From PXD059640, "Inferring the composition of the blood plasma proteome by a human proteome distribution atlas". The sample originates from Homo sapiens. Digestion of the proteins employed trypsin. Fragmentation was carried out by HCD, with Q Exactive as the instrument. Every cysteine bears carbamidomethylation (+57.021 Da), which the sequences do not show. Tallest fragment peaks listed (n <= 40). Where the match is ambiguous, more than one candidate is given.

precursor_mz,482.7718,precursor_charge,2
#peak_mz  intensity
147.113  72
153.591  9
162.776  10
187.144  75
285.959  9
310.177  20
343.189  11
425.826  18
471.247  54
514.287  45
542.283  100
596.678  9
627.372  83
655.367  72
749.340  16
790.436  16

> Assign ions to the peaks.
147.113 y1 +K, 310.177 y2 +Y, 343.189 b2 +RW, 471.247 b3 +Q, 542.283 b4 +A, 655.367 b5 +I, 514.287 a4, 627.372 a5

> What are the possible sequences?
RWQAIYK
Confidence: almost certain

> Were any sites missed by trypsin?
1, on the C-terminal side of R1.